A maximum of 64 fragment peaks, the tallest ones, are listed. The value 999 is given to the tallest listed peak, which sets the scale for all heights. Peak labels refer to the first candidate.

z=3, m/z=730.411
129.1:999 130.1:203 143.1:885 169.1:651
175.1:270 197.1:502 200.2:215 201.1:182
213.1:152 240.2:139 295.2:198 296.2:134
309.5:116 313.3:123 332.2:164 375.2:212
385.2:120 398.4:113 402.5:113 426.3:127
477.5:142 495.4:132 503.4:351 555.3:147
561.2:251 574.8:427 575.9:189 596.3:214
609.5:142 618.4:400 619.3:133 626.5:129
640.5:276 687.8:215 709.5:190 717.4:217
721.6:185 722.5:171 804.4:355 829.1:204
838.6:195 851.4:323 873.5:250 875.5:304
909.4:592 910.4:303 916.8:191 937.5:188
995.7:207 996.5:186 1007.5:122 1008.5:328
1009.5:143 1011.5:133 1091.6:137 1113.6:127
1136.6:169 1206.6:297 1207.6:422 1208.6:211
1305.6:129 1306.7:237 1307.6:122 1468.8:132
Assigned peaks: 332.2 (y3 +GQK) | 596.3 (y5 +TY) | 709.5 (y6 +I) | 838.6 (y7 +E) | 909.4 (y8 +A) | 1008.5 (y9 +V) | 1136.6 (y10 +Q) | 1207.6 (y11 +A) | 1306.7 (y12 +V) | 995.7 (y18^2) | 687.8 (y19^3 +A) | 200.2 (b2 +KA) | 313.3 (b3 +L) | 426.3 (b4 +I) | 555.3 (b5 +E) | 129.1 (y1-H2O) | 873.5 (y16-H2O^2) | 295.2 (b3-H2O) | 626.5 (y17^3 or b6) | 910.4 (y8 M+1) | 1009.5 (y9 M+1) | 1208.6 (y11 M+1) | 1307.6 (y12 M+1)
Peptide: KALIEAEKVAQVAEITYGQK, 0.99
Modified residues: none; Bond coverage: 14 of 19; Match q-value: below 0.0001; Protein match: Erlin-2 (ERLIN2, O94905); Residues: 213-232; Taxon: Homo sapiens; Measured neutral mass: 2188.211 Da; Order not fixed by the main ion series: A6-K8, T16-Y17, G18-K20

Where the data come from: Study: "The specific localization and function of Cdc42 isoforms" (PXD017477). The sample under study is from Homo sapiens. Protease for the digest: trypsin. The instrument was Orbitrap Fusion, and the fragmentation method was HCD. Expect fragment mass errors of up to 0.5 m/z.